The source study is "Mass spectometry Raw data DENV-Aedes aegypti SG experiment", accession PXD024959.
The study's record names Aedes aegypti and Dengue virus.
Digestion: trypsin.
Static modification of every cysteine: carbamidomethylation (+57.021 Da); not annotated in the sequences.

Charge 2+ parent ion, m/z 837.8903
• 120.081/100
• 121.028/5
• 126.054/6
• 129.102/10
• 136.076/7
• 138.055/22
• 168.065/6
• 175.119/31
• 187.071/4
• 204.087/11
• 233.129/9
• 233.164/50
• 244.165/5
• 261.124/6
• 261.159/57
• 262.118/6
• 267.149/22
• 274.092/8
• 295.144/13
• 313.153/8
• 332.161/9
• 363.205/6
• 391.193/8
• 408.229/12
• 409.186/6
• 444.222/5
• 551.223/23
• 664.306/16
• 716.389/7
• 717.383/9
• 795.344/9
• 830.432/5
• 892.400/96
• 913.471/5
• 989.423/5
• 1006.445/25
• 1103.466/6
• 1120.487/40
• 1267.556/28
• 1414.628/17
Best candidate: LFFFNNPMLCTDR
Chance of being right: 0.99
Runners-up: none
Formula: C76H111N19O20S2; Theoretical neutral mass: 1673.7694 Da; Precursor error: -2.0 ppm; Matched intensity: 79%; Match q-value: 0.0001; Precursor neutral mass: 1673.766 Da; Order not shown by the fragments: L1-F2, T11-D12
Assignments: immonium F at 120.081, y7 at 892.400, b2 at 261.159, a2 at 233.164, y9 at 1120.487, y1 at 175.119, y10 at 1267.556, y8 at 1006.445, y4 at 551.223, int FF-CO at 267.149, y11 at 1414.628, y5 at 664.306, int FF at 295.144, b3 at 408.229, y6 at 795.344, y3 at 391.193, int FN at 262.118, y9-NH3 at 1103.466, int FFN at 409.186, y8-NH3 at 989.423